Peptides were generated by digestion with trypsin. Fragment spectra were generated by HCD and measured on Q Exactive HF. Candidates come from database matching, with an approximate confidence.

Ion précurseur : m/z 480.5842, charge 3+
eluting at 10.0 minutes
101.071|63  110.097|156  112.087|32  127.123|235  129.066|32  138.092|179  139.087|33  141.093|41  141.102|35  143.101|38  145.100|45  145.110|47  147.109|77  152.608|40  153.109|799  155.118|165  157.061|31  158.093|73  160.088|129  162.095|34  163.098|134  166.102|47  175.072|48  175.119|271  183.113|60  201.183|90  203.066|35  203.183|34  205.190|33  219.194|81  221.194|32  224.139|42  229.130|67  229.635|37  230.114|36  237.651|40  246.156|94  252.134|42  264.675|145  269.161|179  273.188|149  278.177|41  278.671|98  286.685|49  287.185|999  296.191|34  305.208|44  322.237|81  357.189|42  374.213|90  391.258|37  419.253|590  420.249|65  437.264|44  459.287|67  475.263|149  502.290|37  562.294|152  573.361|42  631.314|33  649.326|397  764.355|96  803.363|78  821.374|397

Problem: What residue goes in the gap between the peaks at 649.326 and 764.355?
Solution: Delta = 115.029; match: aspartate (D) (residue mass 115.027).

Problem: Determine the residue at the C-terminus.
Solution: R, that is, arginine.

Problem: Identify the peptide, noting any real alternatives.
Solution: (+304.21)-NTVGDSSTQAR
Confidence in the match: 99%

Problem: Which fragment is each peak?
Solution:
- imm. Q, 101.07
- imm. R-NH3, 112.09
- y1-NH3, 158.09
- y1, 175.12
- y2-NH3, 229.13
- y2, 246.16
- y3-NH3, 357.19
- y3, 374.21
- a1, 391.26
- b1, 419.25
- y4, 475.26
- b2-H2O, 502.29
- y5, 562.29
- y6-H2O, 631.31
- y6, 649.33
- y7, 764.36
- y8-H2O, 803.36
- y8, 821.37